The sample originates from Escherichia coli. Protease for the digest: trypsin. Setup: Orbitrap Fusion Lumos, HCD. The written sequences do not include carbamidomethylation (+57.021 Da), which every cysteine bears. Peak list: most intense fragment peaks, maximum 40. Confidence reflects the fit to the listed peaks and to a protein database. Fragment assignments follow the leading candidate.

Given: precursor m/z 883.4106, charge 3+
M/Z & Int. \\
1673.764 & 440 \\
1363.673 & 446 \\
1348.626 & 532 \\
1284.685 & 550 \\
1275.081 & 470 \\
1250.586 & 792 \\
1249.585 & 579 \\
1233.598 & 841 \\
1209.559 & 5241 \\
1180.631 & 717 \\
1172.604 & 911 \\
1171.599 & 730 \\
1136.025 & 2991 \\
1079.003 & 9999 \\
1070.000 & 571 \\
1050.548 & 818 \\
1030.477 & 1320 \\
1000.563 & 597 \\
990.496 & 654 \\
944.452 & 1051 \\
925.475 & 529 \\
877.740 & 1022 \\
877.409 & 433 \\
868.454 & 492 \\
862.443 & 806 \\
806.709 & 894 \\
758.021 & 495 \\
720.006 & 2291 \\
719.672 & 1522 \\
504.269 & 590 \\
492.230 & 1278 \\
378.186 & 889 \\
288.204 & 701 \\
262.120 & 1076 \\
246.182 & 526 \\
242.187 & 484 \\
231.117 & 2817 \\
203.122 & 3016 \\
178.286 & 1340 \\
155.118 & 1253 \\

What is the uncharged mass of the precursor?
2647.210 Da, from (m/z − 1.00728) × 3.

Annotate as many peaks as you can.
246.18 y2 +VK, 504.27 y4 +EE, 862.44 y7 +MQV, 990.50 y8 +Q, 1233.60 y10 +GW, 1348.63 y11 +D, 1673.76 y14 +TSH, 944.45 y16++ +TI, 1030.48 y18++ +GD, 1079.00 y19++ +P, 1136.03 y20++ +N, 1209.56 y21++ +F, 806.71 y21+++, 1275.08 y22++ +M, 231.12 b2 +VM, 378.19 b3 +F, 492.23 b4 +N, 1070.00 y19-H2O++, 203.12 a2, 877.41 p-H2O+++, 877.74 p-NH3+++, 262.12 int(FN)

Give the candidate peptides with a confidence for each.
VMFNPGDTITSHDGWQMQVEEVK
Probability correct: 0.99
Also possible: none found